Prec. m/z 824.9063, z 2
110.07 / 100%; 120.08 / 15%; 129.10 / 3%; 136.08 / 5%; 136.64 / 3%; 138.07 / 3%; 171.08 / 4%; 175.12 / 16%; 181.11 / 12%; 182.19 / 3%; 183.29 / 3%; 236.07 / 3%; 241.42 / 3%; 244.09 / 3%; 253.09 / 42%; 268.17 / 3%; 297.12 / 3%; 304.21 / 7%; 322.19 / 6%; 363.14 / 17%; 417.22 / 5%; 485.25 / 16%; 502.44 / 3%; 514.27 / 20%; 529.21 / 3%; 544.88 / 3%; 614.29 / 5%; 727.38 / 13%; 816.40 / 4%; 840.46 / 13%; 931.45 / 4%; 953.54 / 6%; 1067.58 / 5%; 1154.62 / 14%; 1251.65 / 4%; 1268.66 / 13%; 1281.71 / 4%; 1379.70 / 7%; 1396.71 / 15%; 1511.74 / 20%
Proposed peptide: HDQNSNLLIEYFR [0.99]
Modifications: none
Chemical formula: C73H109N21O23
Error: -1.5 ppm
Bonds covered: 12 of 12
Organism: Homo sapiens
Measured neutral mass: 1647.798 Da
Termini: one end was not made by the enzyme
Stretches of unproven order: none
Peaks accounted for:
110.07 / 100% (imm(H)); 120.08 / 15% (imm(F)); 129.10 / 3% (?); 136.08 / 5% (imm(Y)); 136.64 / 3% (?); 138.07 / 3% (?); 171.08 / 4% (?); 175.12 / 16% (y(1)); 181.11 / 12% (?); 182.19 / 3% (?); 183.29 / 3% (?); 236.07 / 3% (?); 241.42 / 3% (?); 244.09 / 3% (int. DQ); 253.09 / 42% (b(2)); 268.17 / 3% (?); 297.12 / 3% (?); 304.21 / 7% (?); 322.19 / 6% (y(2)); 363.14 / 17% (b(3)-H2O); 417.22 / 5% (?); 485.25 / 16% (y(3)); 502.44 / 3% (?); 514.27 / 20% (?); 529.21 / 3% (?); 544.88 / 3% (?); 614.29 / 5% (y(4)); 727.38 / 13% (y(5)); 816.40 / 4% (prec-NH3++); 840.46 / 13% (y(6)); 931.45 / 4% (?); 953.54 / 6% (y(7)); 1067.58 / 5% (y(8)); 1154.62 / 14% (y(9)); 1251.65 / 4% (y(10)-NH3); 1268.66 / 13% (y(10)); 1281.71 / 4% (?); 1379.70 / 7% (y(11)-NH3); 1396.71 / 15% (y(11)); 1511.74 / 20% (y(12))

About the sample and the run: The sample analysed here came from Homo sapiens. Experimental condition: material: brain microvessels; extract: tryptic peptides (FASP). enzyme=trypsin. The fragmentation method was HCD, and the measurements were made on Q Exactive HF.